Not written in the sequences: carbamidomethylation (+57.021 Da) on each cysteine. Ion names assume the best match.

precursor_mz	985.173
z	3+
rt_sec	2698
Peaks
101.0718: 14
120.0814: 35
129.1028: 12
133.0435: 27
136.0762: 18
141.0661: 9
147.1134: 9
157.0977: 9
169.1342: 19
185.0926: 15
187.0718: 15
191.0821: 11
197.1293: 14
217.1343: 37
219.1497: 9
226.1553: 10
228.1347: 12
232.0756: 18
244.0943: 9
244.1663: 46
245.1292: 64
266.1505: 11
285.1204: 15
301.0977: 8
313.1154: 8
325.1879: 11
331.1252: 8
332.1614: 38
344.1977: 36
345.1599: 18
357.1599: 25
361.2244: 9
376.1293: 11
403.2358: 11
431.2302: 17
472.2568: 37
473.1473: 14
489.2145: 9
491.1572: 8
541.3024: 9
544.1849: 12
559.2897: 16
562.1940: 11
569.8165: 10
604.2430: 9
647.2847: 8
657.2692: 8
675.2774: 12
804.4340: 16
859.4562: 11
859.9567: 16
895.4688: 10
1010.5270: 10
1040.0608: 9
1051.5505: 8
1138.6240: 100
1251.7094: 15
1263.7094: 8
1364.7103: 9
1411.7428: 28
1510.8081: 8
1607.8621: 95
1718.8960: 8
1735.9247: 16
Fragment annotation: 147.1134 y1 +K, 244.1663 y2 +P, 541.3024 y5 +PAE, 1138.6240 y11, 569.8165 y11^2, 1251.7094 y12 +L, 1411.7428 y13 +C, 1510.8081 y14 +V, 1607.8621 y15 +P, 804.4340 y15^2, 1735.9247 y16 +Q, 1040.0608 y19^2 +PFV, 187.0718 b2 +AD, 244.0943 b3 +G, 331.1252 b4 +S, 491.1572 b5 +C, 562.1940 b6 +A, 675.2774 b7 +L, 129.1028 y1-H2O, 226.1553 y2-H2O, 1718.8960 y16-NH3, 859.4562 y16-H2O^2, 859.9567 y16-NH3^2, 313.1154 b4-H2O, 473.1473 b5-H2O, 544.1849 b6-H2O, 657.2692 b7-H2O, 647.2847 a7, 157.0977 internal SP-CO, 169.1342 internal PV-CO, 185.0926 internal SP, 197.1293 internal PV, 217.1343 internal PF-CO, 228.1347 internal VQ, 232.0756 internal CA, 245.1292 internal PF, 325.1879 internal VQP, 332.1614 internal SPF, 344.1977 internal PFV, 345.1599 internal CAL, 357.1599 internal PVC, 376.1293 internal GSCA, 431.2302 internal SPFV, 472.2568 internal PFVQ, 101.0718 imm. Q, 120.0814 imm. F, 133.0435 imm. C(cam)
Likeliest peptide: ADGSCALLSPFVQPVCLPSSAVRPAEPK [99%]
Mods: only the fixed ones; Intensity explained: 84%; Cleavages seen: 16 of 27; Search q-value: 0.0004; Source protein: Coagulation factor XII (F12, F7DGR1); Location: 469-496

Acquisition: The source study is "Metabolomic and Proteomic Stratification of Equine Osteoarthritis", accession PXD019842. The material is from Equus caballus. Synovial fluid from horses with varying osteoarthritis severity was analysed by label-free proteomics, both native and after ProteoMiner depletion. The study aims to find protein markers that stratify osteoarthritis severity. Experimental condition: material: synovial fluid; extract: native (no depletion). The enzyme used for digestion was trypsin. Instrument used: Q Exactive.